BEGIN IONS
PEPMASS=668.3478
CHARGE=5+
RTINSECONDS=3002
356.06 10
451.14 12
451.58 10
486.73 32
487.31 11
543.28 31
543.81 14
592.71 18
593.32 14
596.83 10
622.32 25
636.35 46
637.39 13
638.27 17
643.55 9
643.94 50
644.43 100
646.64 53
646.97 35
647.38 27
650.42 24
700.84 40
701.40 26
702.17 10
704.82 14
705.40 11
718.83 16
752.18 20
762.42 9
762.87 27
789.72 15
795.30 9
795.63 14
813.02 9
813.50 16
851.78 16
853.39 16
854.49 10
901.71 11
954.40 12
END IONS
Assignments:
m/z 451.14: b5^2+
m/z 486.73: b6^2+
m/z 543.28: b7^2+
m/z 636.35: y6
m/z 637.39: y6 iso1
m/z 643.55: b9^2+
m/z 644.43: b12^3+
m/z 646.64: y15^3+
m/z 700.84: b10^2+
m/z 704.82: y13^2+
m/z 795.63: b16^3+
m/z 851.78: y21^3+
m/z 853.39: y8
m/z 854.49: y8 iso1
m/z 954.40: y9
Proposed peptides:
#1 [+304.2071]-TENHDAIVTDPK[+304.2071]PEEVTGC[+57.0215]PVAHGR 99%
Formula: C130[13C]14H231N37[15N]4O47S
Theoretical neutral mass: 3336.7018 Da
Error: +0.2 ppm
Explained intensity: 48%
Bond coverage: 10 of 24
Stretches of unproven order: T1-H4, V8-T9, P11-K12, P13-V16, G18-C19, P20-R25

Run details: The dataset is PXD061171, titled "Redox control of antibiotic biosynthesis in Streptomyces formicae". Sample origin: Streptomyces formicae. Sample conditions: material: whole-cell biomass; medium: SFM agar; time: 5 days growth. Proteolysis was carried out with trypsin. Peptides were fragmented with CID and the spectra were recorded on Orbitrap Eclipse. Fragments were measured at unit resolution, so match them within 0.5 m/z.